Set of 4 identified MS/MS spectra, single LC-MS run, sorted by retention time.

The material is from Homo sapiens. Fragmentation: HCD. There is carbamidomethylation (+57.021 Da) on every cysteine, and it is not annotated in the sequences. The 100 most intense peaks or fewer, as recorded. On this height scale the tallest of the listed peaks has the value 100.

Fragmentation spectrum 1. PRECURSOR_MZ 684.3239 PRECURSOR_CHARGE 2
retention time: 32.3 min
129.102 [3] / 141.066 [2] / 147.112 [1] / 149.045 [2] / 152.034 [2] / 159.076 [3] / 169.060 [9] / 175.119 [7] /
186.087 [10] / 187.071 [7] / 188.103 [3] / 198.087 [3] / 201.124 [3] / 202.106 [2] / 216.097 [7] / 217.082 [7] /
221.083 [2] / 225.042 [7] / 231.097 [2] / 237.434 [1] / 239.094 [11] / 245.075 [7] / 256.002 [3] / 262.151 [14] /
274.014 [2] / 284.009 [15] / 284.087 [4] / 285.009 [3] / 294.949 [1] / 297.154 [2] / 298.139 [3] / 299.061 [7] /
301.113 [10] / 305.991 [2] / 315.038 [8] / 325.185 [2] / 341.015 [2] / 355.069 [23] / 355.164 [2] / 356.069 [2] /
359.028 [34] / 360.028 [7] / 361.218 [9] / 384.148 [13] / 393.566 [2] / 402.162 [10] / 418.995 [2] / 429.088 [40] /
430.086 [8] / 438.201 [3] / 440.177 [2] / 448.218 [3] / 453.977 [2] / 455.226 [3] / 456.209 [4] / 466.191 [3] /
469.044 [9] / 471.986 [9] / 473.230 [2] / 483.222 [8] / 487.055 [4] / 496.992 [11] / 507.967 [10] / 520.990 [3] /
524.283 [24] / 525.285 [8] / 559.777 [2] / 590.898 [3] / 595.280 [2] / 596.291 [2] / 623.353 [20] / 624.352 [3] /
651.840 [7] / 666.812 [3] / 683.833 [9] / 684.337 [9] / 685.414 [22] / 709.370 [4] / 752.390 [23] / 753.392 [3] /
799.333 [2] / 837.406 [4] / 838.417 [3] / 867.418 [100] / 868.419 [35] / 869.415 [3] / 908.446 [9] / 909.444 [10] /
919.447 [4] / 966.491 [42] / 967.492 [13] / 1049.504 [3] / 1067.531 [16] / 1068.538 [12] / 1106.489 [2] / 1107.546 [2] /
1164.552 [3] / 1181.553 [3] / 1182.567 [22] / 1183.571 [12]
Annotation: [(169.060, "b2-17"), (175.119, "y1"), (186.087, "b2"), (201.124, "internal TV"), (217.082, "internal N(deam)T"), (245.075, "internal DE"), (262.151, "y2"), (284.087, "b3-17"), (301.113, "b3"), (361.218, "y3"), (384.148, "b4-18"), (402.162, "b4"), (483.222, "b5-18"), (524.283, "y4"), (525.285, "y4 isotope"), (623.353, "y5"), (624.352, "y5 isotope"), (752.390, "y6"), (753.392, "y6 isotope"), (867.418, "y7"), (868.419, "y7 isotope"), (869.415, "y7 2nd isotope"), (966.491, "y8"), (967.492, "y8 isotope"), (1049.504, "y9-18"), (1067.531, "y9"), (1068.538, "y9 isotope"), (1106.489, "b10"), (1164.552, "y10-18"), (1182.567, "y10"), (1183.571, "y10 isotope")]
Best candidate: GQN(deam)TVDEVYVSR (confident, 98%)
Share of listed intensity explained: 54% | Precursor neutral mass: 1366.633 Da

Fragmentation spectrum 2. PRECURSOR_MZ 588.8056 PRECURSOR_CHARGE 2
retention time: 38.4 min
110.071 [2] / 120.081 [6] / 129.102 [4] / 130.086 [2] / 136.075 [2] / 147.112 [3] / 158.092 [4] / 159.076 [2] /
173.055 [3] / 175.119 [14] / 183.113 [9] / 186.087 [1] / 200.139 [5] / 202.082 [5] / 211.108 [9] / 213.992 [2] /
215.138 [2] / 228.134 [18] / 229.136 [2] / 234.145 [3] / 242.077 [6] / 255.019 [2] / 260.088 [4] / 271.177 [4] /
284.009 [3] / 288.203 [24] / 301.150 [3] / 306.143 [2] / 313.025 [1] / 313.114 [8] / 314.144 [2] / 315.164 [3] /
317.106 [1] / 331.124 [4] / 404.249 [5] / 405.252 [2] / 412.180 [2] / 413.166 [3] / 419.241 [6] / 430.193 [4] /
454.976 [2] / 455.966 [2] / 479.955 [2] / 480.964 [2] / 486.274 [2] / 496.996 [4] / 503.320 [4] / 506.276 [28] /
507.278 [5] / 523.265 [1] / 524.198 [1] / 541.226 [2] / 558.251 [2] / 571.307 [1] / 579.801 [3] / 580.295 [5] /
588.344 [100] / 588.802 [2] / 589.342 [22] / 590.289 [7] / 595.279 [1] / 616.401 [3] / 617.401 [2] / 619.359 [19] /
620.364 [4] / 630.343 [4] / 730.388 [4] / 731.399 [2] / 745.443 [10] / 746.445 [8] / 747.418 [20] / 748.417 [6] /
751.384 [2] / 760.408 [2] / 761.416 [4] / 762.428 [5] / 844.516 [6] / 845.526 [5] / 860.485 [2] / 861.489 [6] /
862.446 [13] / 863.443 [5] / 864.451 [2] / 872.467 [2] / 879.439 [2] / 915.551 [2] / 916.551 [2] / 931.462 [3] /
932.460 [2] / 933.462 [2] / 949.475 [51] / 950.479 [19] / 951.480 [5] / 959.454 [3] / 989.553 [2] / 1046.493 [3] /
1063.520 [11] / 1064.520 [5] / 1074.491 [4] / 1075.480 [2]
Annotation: [(158.092, "y1-17"), (175.119, "y1"), (200.139, "a2"), (202.082, "internal NS"), (211.108, "b2-17"), (228.134, "b2"), (229.136, "b2 isotope"), (271.177, "y2-17"), (288.203, "y2"), (313.114, "internal SDQ-18"), (315.164, "b3"), (331.124, "internal SDQ"), (412.180, "b4-18"), (413.166, "b4-17"), (419.241, "y3"), (430.193, "b4"), (506.276, "y4"), (507.278, "y4 isotope"), (541.226, "b5-17"), (558.251, "b5"), (579.801, "precursor-18^2+"), (580.295, "precursor-17^2+"), (588.802, "precursor^2+"), (619.359, "y5"), (620.364, "y5 isotope"), (730.388, "y6-17"), (747.418, "y6"), (748.417, "y6 isotope"), (862.446, "y7"), (863.443, "y7 isotope"), (864.451, "y7 2nd isotope"), (931.462, "y8-18"), (932.460, "y8-18 isotope"), (933.462, "y8-18 2nd isotope"), (949.475, "y8"), (950.479, "y8 isotope"), (951.480, "y8 2nd isotope"), (1046.493, "y9-17"), (1063.520, "y9"), (1064.520, "y9 isotope")]
Best candidate: LNSDQLSMLR (confident, 99%)
Share of listed intensity explained: 53% | Precursor neutral mass: 1175.597 Da

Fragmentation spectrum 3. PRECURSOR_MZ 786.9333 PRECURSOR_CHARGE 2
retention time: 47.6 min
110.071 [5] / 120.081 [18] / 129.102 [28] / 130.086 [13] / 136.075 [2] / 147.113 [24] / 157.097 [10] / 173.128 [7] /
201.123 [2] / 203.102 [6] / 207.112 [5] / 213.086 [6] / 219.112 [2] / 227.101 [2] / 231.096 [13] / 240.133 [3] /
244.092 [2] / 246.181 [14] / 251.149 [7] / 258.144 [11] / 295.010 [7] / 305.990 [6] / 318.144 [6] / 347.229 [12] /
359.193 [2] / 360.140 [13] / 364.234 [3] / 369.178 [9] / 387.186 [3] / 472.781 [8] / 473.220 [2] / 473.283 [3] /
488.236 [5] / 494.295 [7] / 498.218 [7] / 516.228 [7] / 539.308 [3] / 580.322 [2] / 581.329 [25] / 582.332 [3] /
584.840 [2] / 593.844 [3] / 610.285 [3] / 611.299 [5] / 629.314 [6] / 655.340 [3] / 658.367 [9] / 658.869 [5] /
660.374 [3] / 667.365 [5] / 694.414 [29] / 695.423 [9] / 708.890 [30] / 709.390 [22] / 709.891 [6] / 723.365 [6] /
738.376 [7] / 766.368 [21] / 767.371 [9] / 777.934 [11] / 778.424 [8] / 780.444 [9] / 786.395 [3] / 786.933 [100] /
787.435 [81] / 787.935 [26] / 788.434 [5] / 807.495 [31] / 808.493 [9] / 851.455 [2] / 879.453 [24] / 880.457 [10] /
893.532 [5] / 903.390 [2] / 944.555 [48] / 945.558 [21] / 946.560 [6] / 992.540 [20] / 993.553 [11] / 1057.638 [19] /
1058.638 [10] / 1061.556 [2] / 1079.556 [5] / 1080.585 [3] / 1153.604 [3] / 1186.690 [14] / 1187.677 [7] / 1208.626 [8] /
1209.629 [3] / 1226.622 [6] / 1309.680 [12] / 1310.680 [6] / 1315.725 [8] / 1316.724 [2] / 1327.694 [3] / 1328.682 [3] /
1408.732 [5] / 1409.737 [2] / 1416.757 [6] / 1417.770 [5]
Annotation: [(110.071, "Imm-H"), (120.081, "Imm-F"), (129.102, "a2"), (130.086, "y1-17"), (147.113, "y1"), (157.097, "b2"), (173.128, "internal VT-28"), (201.123, "internal VT"), (203.102, "internal TE-28"), (213.086, "internal TE-18"), (231.096, "internal TE"), (240.133, "b3-18"), (246.181, "y2"), (251.149, "internal LH"), (258.144, "b3"), (347.229, "y3"), (359.193, "a4"), (360.140, "internal TEE"), (364.234, "internal LHI"), (369.178, "b4-18"), (387.186, "b4"), (472.781, "y8^2+"), (473.220, "internal TEEL"), (473.283, "y8^2+ isotope"), (488.236, "a5"), (494.295, "y4"), (498.218, "b5-18"), (516.228, "b5"), (581.329, "y5"), (582.332, "y5 isotope"), (584.840, "y10-18^2+"), (593.844, "y10^2+"), (611.299, "b6-18"), (629.314, "b6"), (655.340, "b12-18^2+"), (658.367, "y11^2+"), (658.869, "y11^2+ isotope"), (694.414, "y6"), (695.423, "y6 isotope"), (708.890, "y12^2+"), (709.390, "y12^2+ isotope"), (709.891, "y12^2+ 2nd isotope"), (738.376, "a7"), (766.368, "b7"), (767.371, "b7 isotope"), (777.934, "precursor-18^2+"), (778.424, "precursor-17^2+"), (786.933, "precursor^2+"), (787.435, "precursor^2+ isotope"), (787.935, "precursor^2+ 2nd isotope"), (788.434, "precursor^2+ 3rd isotope"), (807.495, "y7"), (808.493, "y7 isotope"), (879.453, "b8"), (880.457, "b8 isotope"), (944.555, "y8"), (945.558, "y8 isotope"), (946.560, "y8 2nd isotope"), (992.540, "b9"), (1057.638, "y9"), (1058.638, "y9 isotope"), (1061.556, "b10-18"), (1186.690, "y10"), (1208.626, "b11-18"), (1209.629, "b11-18 isotope"), (1309.680, "b12-18"), (1310.680, "b12-18 isotope"), (1315.725, "y11"), (1316.724, "y11 isotope"), (1327.694, "b12"), (1408.732, "b13-18"), (1409.737, "b13-18 isotope"), (1416.757, "y12"), (1417.770, "y12 isotope")]
Best candidate: GVTEELHIISFTVK (confident, 99%)
Share of listed intensity explained: 89% | Precursor neutral mass: 1571.852 Da

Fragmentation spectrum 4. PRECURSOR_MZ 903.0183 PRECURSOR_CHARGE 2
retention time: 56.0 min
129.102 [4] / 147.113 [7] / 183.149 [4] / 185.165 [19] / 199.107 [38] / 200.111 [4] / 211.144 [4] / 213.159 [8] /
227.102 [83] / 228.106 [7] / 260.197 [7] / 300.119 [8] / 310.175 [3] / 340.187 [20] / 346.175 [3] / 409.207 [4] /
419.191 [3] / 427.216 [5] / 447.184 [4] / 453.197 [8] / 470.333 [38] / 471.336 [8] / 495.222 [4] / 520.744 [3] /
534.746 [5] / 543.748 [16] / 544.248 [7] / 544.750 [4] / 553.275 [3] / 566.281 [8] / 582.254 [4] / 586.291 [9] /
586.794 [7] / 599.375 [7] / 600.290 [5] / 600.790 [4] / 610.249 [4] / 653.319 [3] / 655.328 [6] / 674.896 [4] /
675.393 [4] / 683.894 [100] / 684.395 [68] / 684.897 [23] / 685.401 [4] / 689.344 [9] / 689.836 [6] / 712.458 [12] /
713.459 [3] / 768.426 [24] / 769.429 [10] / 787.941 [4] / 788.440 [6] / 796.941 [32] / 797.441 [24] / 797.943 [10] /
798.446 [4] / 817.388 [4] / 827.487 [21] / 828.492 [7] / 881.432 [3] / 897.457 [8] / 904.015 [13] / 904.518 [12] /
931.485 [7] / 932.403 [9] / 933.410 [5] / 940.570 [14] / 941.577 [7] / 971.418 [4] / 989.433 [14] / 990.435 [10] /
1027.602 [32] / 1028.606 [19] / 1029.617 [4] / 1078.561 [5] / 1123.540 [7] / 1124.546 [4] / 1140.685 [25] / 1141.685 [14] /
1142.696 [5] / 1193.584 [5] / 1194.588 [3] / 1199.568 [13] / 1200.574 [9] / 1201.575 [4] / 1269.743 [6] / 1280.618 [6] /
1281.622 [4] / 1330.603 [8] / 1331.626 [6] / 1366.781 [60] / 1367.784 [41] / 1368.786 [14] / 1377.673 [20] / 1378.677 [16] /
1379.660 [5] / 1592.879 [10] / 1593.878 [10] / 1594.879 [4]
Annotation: [(129.102, "y1-18"), (147.113, "y1"), (183.149, "internal PL-28"), (185.165, "a2"), (199.107, "internal PE-28"), (200.111, "internal PE-28 isotope"), (211.144, "internal PL"), (213.159, "b2"), (227.102, "internal PE"), (228.106, "internal PE isotope"), (260.197, "y2"), (340.187, "internal PEL"), (427.216, "internal PELS"), (453.197, "internal PEPE"), (470.333, "y4"), (471.336, "y4 isotope"), (566.281, "internal PEPEL"), (599.375, "y5"), (655.328, "internal PELSLD"), (683.894, "y12^2+"), (684.395, "y12^2+ isotope"), (684.897, "y12^2+ 2nd isotope"), (685.401, "y12^2+ 3rd isotope"), (712.458, "y6"), (713.459, "y6 isotope"), (787.941, "y14-18^2+"), (788.440, "y14-18^2+ isotope"), (796.941, "y14^2+"), (797.441, "y14^2+ isotope"), (797.943, "y14^2+ 2nd isotope"), (798.446, "y14^2+ 3rd isotope"), (827.487, "y7"), (828.492, "y7 isotope"), (940.570, "y8"), (941.577, "y8 isotope"), (1027.602, "y9"), (1028.606, "y9 isotope"), (1029.617, "y9 2nd isotope"), (1140.685, "y10"), (1141.685, "y10 isotope"), (1142.696, "y10 2nd isotope"), (1366.781, "y12"), (1367.784, "y12 isotope"), (1368.786, "y12 2nd isotope"), (1592.879, "y14"), (1593.878, "y14 isotope"), (1594.879, "y14 2nd isotope")]
Best candidate: LVPEPELSLDLEPLLK (confident, 99%)
Share of listed intensity explained: 70% | Precursor neutral mass: 1804.022 Da